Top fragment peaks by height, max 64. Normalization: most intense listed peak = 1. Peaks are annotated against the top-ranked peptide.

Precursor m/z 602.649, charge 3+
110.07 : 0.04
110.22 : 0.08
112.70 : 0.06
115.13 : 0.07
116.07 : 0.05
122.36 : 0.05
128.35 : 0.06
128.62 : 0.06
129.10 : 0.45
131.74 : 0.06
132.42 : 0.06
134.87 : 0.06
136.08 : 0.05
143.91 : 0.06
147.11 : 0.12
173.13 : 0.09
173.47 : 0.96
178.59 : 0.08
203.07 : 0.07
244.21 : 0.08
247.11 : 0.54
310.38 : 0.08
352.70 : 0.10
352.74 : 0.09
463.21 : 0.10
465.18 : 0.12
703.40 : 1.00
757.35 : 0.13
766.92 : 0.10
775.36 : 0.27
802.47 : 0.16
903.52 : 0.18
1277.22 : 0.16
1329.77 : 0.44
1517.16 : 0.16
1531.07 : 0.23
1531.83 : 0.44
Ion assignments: y1-H2O = 129.10 | imm Y = 136.08 | y1 = 147.11 | internal SD = 203.07 | a2 = 247.11 | y6 = 703.40 | b7-H2O = 757.35 | b7 = 775.36 | y7 = 802.47 | y8 = 903.52 | y12 = 1329.77 | y14 = 1531.83
Proposed peptide: [Gln->pyro-Glu]-QYSDGKLQTVAEKEVK (90%)
Calculated mass: 1804.9207 Da
Explained intensity: 56%
Backbone bonds with an ion: 7 of 15
Organism: Homo sapiens
Observed mass: 1804.925 Da

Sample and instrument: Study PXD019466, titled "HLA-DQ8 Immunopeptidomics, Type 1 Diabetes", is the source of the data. Species sampled: Homo sapiens. Peptides presented by HLA-DQ8 were immunopurified from one EBV-transformed B lymphoblastoid cell line to identify linear, spliced and modified peptides. The design is a single sample split into HPLC fractions, with no comparison between conditions. Experimental condition: material: B lymphoblastoid cells (EBV-transformed), HLA-DQ8 immunopurified peptides; extract: anti-HLA-DQ immunoaffinity, acid elution. Peptides analyzed as is, no protease digest. Mass spectrometer used: Orbitrap Fusion.